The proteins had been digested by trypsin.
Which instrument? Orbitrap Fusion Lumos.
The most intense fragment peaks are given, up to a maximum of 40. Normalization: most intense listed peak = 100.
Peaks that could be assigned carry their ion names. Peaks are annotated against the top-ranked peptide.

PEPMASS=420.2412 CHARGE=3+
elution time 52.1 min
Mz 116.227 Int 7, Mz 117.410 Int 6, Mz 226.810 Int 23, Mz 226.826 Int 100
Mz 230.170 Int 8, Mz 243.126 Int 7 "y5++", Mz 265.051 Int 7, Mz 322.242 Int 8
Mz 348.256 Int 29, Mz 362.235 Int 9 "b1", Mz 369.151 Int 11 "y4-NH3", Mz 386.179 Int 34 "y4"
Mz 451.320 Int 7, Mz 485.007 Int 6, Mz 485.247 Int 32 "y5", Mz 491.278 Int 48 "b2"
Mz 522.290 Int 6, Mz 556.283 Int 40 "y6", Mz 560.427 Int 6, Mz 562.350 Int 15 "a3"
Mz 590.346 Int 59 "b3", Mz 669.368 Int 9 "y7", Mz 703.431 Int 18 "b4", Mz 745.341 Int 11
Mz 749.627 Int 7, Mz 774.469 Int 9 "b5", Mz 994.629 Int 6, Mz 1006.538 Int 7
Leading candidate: [TMTpro]-GEVLAVGN[Ammonia-loss]GR
ID confidence: more likely than not